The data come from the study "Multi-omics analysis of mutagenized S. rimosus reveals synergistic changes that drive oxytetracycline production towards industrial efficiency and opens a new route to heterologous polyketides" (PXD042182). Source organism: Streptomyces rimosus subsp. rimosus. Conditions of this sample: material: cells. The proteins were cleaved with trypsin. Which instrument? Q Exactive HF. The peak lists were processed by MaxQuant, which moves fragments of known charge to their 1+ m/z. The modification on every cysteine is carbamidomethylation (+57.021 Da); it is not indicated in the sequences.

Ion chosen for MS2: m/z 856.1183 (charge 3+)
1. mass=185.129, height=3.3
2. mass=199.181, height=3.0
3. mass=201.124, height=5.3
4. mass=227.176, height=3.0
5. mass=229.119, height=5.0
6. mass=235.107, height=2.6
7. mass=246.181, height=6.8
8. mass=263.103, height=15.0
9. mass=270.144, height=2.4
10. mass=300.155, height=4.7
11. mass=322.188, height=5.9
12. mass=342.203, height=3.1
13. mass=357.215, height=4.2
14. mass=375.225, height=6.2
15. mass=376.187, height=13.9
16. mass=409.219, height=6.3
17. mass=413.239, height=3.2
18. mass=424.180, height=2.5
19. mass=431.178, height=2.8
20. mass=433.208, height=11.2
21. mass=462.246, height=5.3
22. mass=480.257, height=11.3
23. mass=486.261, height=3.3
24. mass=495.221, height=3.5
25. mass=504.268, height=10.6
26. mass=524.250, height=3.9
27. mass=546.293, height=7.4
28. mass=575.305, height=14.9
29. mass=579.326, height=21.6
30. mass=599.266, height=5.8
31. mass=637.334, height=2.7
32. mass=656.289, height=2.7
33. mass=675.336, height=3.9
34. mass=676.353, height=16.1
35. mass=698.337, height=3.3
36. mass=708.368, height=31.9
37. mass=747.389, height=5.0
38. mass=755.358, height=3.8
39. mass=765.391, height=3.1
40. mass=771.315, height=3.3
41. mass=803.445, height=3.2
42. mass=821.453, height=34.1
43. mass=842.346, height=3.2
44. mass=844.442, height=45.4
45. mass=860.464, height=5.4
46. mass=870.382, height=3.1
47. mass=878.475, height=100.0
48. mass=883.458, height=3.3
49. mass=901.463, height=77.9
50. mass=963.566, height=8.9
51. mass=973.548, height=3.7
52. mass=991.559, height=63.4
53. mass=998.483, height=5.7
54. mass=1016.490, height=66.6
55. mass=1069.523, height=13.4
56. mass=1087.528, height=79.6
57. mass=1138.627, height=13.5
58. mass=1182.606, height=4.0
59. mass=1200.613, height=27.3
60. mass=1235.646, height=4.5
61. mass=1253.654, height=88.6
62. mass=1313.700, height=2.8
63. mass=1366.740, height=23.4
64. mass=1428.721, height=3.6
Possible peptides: {"ALHSAVELGLFDLLADGPATAEEVK": 0.99}
Calculated monoisotopic mass: 2565.3326 Da; Precursor error: +0.2 ppm; Share of listed intensity explained: 95%; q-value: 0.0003; From protein: Demethylspheroidene O-methyltransferase (crtF1, A0ABY3YU44); Protein positions: 27-51; Species: Streptomyces rimosus; Precursor neutral mass: 2565.333 Da; Residues whose order the peaks leave open: A1-L2, V24-K25
Matched peaks: 878.475: b9 | 1253.654: b12 | 1087.528: y11 | 901.463: y9 | 1016.490: y10 | 991.559: b10 | 844.442: y8 | 821.453: b8 | 708.368: b7 | 1200.613: y12 | 1366.740: b13 | 579.326: b6 | 676.353: y6 | 263.103: internal FD | 575.305: y5 | 376.187: internal LFD | 1138.627: b11 | 1069.523: y11-H2O | 480.257: b5 | 433.208: internal GLFD | 504.268: y4 | 963.566: a10 | 246.181: y2 | 409.219: b4 | 375.225: y3 | 322.188: b3 | 599.266: internal PATAEE | 998.483: y10-H2O | 860.464: b9-H2O | 462.246: b5-H2O | 201.124: internal VE-CO | 229.119: internal VE | 747.389: y7 | 300.155: internal AVE | 1235.646: b12-H2O | 357.215: y3-H2O | 1182.606: y12-H2O | 973.548: b10-H2O | 1428.721: y14 | 883.458: y9-H2O | 486.261: y4-H2O | 185.129: b2 | 803.445: b8-H2O | 413.239: internal AVEL | 342.203: internal VEL | 227.176: internal LL | 199.181: internal LL-CO | 431.178: internal TAEE | 1313.700: y13 | 235.107: internal FD-CO | 270.144: internal PAT